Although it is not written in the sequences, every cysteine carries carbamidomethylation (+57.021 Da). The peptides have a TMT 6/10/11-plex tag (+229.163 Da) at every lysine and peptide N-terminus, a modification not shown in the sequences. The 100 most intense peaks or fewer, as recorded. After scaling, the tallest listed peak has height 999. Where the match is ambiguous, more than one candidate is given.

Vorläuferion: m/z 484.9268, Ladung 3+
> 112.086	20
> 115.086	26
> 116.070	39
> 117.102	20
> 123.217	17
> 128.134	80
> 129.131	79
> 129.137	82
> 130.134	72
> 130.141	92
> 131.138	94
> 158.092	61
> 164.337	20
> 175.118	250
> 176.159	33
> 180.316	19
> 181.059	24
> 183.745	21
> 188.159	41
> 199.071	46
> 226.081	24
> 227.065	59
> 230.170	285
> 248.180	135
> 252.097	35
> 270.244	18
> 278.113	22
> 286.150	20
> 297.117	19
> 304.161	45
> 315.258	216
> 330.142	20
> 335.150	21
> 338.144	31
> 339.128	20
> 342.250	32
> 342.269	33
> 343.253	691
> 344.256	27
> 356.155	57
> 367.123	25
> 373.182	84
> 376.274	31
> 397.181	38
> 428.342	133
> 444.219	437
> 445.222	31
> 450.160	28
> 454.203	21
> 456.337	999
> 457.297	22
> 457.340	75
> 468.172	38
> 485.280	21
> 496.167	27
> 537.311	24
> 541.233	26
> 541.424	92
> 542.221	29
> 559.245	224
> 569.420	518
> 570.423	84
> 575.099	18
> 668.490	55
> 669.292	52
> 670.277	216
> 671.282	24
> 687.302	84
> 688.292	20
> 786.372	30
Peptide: LLIVQDAS(ph)ER
Chance of being right: 0.99
PTMs: phosphorylation on S8; Precursor error: -0.2 ppm; Cleavages seen: 6 of 9; Taxon: Homo sapiens
Peaks accounted for:
- immonium R-NH3, 112.086
- tag reporter, 128.134
- tag reporter, 129.131
- tag reporter, 129.137
- tag reporter, 130.134
- tag reporter, 130.141
- tag reporter, 131.138
- y1-NH3, 158.092
- y1, 175.118
- whole tag, 230.170
- y2-H2O, 286.150
- y2, 304.161
- a1, 315.258
- b1, 343.253
- b1 isotope, 344.256
- y3-H3PO4, 373.182
- a2, 428.342
- y4-H3PO4, 444.219
- y4-H3PO4 isotope, 445.222
- b2, 456.337
- b2 isotope, 457.340
- a3, 541.424
- y5-H3PO4, 559.245
- b3, 569.420
- b3 isotope, 570.423
- b4, 668.490
- y6-H3PO4, 687.302
- y7-H3PO4, 786.372

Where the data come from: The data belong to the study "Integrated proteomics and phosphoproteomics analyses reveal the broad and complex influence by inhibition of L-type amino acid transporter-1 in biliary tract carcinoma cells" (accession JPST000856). Sample from Homo sapiens. Sample details: strain: KKU-100; material: biliary tract cancer cells; extract: IMAC phosphopeptide enrichment. The protein sample was treated with trypsin for digestion. The instrument in this experiment was Q Exactive.